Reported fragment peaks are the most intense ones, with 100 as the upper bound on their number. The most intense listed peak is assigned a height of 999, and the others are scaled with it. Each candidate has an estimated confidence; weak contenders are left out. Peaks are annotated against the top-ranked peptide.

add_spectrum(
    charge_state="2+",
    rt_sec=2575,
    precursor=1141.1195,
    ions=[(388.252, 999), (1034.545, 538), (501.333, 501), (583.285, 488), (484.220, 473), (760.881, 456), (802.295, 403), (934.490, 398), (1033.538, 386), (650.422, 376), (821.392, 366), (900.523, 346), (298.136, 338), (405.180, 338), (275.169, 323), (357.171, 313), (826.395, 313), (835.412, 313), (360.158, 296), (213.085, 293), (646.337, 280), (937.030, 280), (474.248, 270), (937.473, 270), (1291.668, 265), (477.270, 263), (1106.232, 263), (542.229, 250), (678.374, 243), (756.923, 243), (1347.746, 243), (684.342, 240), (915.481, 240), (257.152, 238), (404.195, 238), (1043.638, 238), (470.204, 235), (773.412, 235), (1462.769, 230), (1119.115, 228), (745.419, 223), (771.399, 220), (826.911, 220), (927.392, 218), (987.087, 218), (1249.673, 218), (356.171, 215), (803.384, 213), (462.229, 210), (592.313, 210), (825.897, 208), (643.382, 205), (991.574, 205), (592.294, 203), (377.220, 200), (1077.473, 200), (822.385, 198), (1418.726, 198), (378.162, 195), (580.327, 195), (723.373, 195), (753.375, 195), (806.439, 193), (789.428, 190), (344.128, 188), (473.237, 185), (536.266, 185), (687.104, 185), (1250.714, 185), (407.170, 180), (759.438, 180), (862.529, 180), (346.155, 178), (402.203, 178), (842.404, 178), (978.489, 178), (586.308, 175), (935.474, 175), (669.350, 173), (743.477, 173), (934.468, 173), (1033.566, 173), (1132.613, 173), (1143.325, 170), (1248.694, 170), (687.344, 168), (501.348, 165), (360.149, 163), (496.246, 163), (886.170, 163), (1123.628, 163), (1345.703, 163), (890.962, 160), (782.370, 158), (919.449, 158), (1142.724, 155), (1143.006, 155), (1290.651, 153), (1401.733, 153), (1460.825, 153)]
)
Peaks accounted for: 388.25 -> y3, 501.33 -> y4, 583.29 -> b5, 484.22 -> b4, 760.88 -> b13-H2O^2, 934.49 -> b8, 1033.54 -> b9, 821.39 -> b7, 275.17 -> y2, 826.40 -> b14-NH3^2 M+1, 1347.75 -> y11, 684.34 -> b6, 803.38 -> b7-H2O, 825.90 -> b14-NH3^2, 991.57 -> y8, 378.16 -> int EFT, 743.48 -> y6, 1132.61 -> precursor-NH3^2, 1248.69 -> y10, 890.96 -> b15^2, 1290.65 -> b11, 1460.83 -> y12
Potential peptides:
1) C(cam)IVQ(-nh3)VTHLVQEFTEIIIQK	leaning, 70%

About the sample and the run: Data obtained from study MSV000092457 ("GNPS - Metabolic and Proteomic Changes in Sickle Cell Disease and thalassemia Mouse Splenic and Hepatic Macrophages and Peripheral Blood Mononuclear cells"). The biological source of the sample is Mus musculus. Experimental condition: material: spleen macrophages; health: beta-thalassemia; genotype: Hbbth3/+ (heterozygous beta1/beta2 globin deletion). Proteolytic enzyme: trypsin. Run on timsTOF Pro 2.